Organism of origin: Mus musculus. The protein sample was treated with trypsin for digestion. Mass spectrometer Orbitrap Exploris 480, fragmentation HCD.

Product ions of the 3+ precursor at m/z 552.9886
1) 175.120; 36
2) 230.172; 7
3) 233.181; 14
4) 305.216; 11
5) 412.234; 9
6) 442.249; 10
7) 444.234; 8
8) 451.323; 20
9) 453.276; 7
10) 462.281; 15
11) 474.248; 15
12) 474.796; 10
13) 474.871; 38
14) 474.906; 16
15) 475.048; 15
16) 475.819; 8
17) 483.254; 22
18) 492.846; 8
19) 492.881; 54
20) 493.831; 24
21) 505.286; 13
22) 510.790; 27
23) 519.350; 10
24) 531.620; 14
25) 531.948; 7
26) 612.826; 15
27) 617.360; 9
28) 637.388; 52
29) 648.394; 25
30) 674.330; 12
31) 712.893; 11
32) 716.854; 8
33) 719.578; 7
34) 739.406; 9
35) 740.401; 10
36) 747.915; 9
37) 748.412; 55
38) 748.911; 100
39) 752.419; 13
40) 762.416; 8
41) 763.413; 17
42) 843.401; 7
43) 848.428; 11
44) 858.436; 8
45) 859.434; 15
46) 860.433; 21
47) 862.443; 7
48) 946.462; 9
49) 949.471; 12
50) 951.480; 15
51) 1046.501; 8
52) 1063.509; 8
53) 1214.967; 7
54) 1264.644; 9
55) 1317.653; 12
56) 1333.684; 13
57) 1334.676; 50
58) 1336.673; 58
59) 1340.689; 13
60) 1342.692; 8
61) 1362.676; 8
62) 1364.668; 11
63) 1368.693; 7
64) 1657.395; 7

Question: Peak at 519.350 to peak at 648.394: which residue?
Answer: The spacing comes out at 129.044. That corresponds to glutamate (E), residue mass 129.043.

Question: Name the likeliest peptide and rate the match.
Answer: [+304.2071]-TIETRDGEK[+304.2071]
Est. probability: 98%

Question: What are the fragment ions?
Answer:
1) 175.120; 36 none
2) 230.172; 7 none
3) 233.181; 14 none
4) 305.216; 11 whole tag
5) 412.234; 9 none
6) 442.249; 10 none
7) 444.234; 8 none
8) 451.323; 20 y1+
9) 453.276; 7 b5++
10) 462.281; 15 none
11) 474.248; 15 none
12) 474.796; 10 none
13) 474.871; 38 none
14) 474.906; 16 none
15) 475.048; 15 none
16) 475.819; 8 none
17) 483.254; 22 none
18) 492.846; 8 none
19) 492.881; 54 none
20) 493.831; 24 none
21) 505.286; 13 y6++
22) 510.790; 27 b6++
23) 519.350; 10 b2+
24) 531.620; 14 none
25) 531.948; 7 none
26) 612.826; 15 none
27) 617.360; 9 none
28) 637.388; 52 y3+
29) 648.394; 25 b3+
30) 674.330; 12 none
31) 712.893; 11 none
32) 716.854; 8 none
33) 719.578; 7 none
34) 739.406; 9 none
35) 740.401; 10 none
36) 747.915; 9 none
37) 748.412; 55 none
38) 748.911; 100 none
39) 752.419; 13 y4+
40) 762.416; 8 none
41) 763.413; 17 none
42) 843.401; 7 none
43) 848.428; 11 none
44) 858.436; 8 none
45) 859.434; 15 none
46) 860.433; 21 none
47) 862.443; 7 none
48) 946.462; 9 none
49) 949.471; 12 none
50) 951.480; 15 none
51) 1046.501; 8 none
52) 1063.509; 8 none
53) 1214.967; 7 none
54) 1264.644; 9 none
55) 1317.653; 12 none
56) 1333.684; 13 none
57) 1334.676; 50 none
58) 1336.673; 58 none
59) 1340.689; 13 none
60) 1342.692; 8 none
61) 1362.676; 8 none
62) 1364.668; 11 none
63) 1368.693; 7 none
64) 1657.395; 7 none

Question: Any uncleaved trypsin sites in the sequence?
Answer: Missed cleavages: 1; C-terminal to R5.

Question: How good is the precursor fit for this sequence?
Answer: Theoretical m/z = 552.9853, thus error = +6.0 ppm.

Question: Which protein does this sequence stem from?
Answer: Peripherin (Prph, P15331), residues 446 to 454.

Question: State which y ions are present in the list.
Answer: y1, y3, y4 and y6.